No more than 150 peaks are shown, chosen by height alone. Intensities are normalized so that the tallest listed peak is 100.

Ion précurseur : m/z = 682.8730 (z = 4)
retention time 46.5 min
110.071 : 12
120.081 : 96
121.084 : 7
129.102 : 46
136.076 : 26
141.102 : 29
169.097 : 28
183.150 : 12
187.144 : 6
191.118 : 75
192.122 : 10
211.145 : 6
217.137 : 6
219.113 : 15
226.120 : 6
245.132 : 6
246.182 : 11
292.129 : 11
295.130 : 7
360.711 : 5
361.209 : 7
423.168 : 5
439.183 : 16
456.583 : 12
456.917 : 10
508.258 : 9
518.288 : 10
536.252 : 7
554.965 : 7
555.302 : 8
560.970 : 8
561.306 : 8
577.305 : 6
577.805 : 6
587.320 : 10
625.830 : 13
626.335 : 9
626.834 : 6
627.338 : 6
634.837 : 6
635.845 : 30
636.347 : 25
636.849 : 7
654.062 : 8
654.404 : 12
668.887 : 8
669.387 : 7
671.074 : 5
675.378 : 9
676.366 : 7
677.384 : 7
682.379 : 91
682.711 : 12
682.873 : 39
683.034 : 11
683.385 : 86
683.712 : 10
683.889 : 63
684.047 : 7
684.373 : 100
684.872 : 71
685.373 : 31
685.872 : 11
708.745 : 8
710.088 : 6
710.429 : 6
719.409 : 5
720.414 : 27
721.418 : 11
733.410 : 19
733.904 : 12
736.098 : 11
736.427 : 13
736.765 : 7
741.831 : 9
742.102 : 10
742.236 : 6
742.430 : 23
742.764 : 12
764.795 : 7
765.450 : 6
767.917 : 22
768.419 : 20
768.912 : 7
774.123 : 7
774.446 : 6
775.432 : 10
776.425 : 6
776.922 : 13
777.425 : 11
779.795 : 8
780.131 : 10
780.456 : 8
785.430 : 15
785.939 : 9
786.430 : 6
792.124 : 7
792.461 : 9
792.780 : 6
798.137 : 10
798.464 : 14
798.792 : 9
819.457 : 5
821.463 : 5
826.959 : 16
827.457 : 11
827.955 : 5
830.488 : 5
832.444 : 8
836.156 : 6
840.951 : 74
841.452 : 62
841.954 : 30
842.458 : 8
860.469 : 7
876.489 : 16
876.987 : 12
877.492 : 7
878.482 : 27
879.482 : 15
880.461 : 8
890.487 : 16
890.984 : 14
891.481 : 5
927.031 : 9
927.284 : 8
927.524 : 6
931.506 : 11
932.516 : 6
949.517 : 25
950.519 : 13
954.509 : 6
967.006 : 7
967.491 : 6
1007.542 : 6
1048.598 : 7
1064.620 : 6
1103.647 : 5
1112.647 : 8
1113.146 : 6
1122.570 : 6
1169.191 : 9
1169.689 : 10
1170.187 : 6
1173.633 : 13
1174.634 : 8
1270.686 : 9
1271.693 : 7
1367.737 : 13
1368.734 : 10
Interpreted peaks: 120.081 (F immonium), 840.951 (b14++), 841.452 (b14++ 13C), 129.102 (y1-H2O+), 682.873 (parent++++), 841.954 (b14++ 13C2), 878.482 (y8+), 720.414 (y6+), 949.517 (y9+), 767.917 (b13-H2O++), 768.419 (b13-H2O++ 13C), 733.410 (b12++), 890.487 (b15++), 879.482 (y8+ 13C), 890.984 (b15++ 13C), 950.519 (y9+ 13C), 776.922 (b13++), 110.071 (H immonium), 733.904 (b12++ 13C), 931.506 (y9-H2O+), 721.418 (y6+ 13C), 777.425 (b13++ 13C), 246.182 (y2+), 518.288 (b13+++), 560.970 (b14+++), 561.306 (b14+++ 13C), 842.458 (b14++ 13C3), 832.444 (b14-NH3++), 668.887 (b11++), 121.084 (F immonium 13C), 669.387 (b11++ 13C), 1048.598 (y10+), 860.469 (y8-H2O+), 954.509 (b17++), 932.516 (y9-H2O+ 13C), 891.481 (b15++ 13C2), 360.711 (y6++), 821.463 (y7+)
Interpretation: VLNRKRGHVFEESQVAGTPMFVVK
Confidence: 90%
Modifications: none; Bonds covered: 9 of 23; Taxon: Homo sapiens; Observed mass: 2727.463 Da

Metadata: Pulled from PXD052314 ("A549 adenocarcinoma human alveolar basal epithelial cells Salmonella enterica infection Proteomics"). Species listed for the study: Escherichia coli and Homo sapiens. The sample: strain: A549; material: cells. Take into account that no protease digestion was applied to these peptides. Measured on Orbitrap Exploris 480 (HCD).